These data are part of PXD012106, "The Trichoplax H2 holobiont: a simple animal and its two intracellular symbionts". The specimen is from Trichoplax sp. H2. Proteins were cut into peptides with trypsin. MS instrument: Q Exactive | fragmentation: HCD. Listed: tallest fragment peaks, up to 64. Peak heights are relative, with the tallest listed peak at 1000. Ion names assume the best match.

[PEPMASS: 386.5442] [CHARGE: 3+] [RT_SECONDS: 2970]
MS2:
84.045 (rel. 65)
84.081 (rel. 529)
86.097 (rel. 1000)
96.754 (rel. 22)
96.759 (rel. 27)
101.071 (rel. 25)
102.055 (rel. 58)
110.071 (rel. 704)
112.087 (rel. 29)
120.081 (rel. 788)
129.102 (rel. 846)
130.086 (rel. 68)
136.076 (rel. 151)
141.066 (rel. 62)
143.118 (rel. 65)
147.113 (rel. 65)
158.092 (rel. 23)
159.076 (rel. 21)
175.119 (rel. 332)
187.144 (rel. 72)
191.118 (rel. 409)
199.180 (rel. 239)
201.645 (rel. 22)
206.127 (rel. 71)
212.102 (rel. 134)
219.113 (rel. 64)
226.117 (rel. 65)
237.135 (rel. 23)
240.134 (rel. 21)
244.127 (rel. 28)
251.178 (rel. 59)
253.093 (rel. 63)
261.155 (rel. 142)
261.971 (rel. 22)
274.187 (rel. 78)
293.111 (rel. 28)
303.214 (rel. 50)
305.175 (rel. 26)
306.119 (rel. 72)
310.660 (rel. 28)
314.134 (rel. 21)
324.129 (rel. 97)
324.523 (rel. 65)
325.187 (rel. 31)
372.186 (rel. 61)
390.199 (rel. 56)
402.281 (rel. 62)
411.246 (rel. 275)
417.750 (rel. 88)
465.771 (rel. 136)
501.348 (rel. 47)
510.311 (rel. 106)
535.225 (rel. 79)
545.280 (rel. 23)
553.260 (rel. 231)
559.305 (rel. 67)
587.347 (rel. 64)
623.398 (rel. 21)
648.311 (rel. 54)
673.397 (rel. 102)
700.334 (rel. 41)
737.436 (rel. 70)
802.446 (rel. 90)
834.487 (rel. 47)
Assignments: L/I immonium = 86.097 | H immonium = 110.071 | R-NH3 immonium = 112.087 | y1-NH3 = 158.092 | a2 = 159.076 | y1 = 175.119 | y3++ = 206.127 | y2 = 274.187 | b3-H2O = 306.119 | b3 = 324.129 | y8+++ = 324.523 | PNI internal = 325.187 | y3 = 411.246 | y7++ = 417.750 | y4 = 510.311 | b5 = 535.225 | y5 = 623.398 | b6 = 648.311 | y6 = 737.436 | y7 = 834.487
Likeliest peptide: ADHPNIVHVR
Match confidence: 99%
Could also be: nothing close
Mods: none
Molecular formula: C50H80N18O14
Error: +0.5 ppm
Intensity explained: 38%
Backbone bonds with an ion: 8 of 9
Source protein: cyclin-dependent kinase (TRIADDRAFT_31125, B3S8G6)
Residues: 212-221
Neutral mass: 1156.611 Da
Order not fixed by the main ion series: A1-D2
Probably co-isolated: LIKEGDVVKR (3+, m/z 386.24): y2 = 303.214 | y3 = 402.281 | y4 = 501.348 | y6 = 673.397 | y7 = 802.446